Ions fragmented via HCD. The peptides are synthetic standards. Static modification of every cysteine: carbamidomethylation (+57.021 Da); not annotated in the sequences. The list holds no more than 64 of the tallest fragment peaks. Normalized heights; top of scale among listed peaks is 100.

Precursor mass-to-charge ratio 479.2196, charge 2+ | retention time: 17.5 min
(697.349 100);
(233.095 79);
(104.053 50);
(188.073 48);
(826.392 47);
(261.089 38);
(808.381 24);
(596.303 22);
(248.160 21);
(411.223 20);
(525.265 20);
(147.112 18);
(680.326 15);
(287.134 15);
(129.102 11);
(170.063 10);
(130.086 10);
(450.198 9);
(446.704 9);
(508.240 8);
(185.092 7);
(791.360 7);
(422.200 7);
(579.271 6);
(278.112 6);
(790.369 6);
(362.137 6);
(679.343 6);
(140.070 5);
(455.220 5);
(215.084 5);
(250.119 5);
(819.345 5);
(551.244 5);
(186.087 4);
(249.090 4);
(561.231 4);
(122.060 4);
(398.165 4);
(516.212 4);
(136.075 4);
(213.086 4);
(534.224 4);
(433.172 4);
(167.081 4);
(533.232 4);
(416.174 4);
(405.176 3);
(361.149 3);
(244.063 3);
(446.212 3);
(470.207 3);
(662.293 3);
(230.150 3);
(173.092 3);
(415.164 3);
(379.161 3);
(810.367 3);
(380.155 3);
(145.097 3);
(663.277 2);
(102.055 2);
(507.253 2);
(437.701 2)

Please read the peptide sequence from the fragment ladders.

The precursor ion (m/z 479.2196, charge 2+) has a neutral mass of 956.425 Da.

y series, read from the C-terminus, starting from water plus a proton (19.018):
y1 147.112: +128.094 = K
y2 248.160: +101.048 = T
y3 411.223: +163.063 = Y
y4 525.265: +114.042 = N
y5 596.303: +71.038 = A
y6 697.349: +101.046 = T
y7 826.392: +129.043 = E
What remains between the final y ion and the whole peptide (MH+)? 131.04 = M

b series | from N-terminus | start H+ (1.007):
b2 261.089: +260.082 = possibly E + M (order not shown)
b3 362.137: +101.048 = T
b4 433.172: +71.035 = A

The peptide assignment is METANYTK, for which the calculated mass is 956.427 Da.

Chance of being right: 99%
Ions assigned: E immonium (102.055), M immonium (104.053), y1-18 (129.102), y1-17 (130.086), Y immonium (136.075), int TA-28 (145.097), y1 (147.112), int TA (173.092), int AN (186.087), y2-18 (230.150), a2 (233.095), y2 (248.160), int NY-28 (250.119), b2 (261.089), int NY (278.112), int TAN (287.134), int NYT-18 (361.149), b3 (362.137), int NYT (379.161), a4 (405.176), y3 (411.223), b4-18 (415.164), int ETAN (416.174), b4 (433.172), int TANY (450.198), y4-18 (507.253), y4-17 (508.240), y4 (525.265), y5-17 (579.271), y5 (596.303), y6-18 (679.343), y6-17 (680.326), y6 (697.349), y7-18 (808.381), y7 (826.392)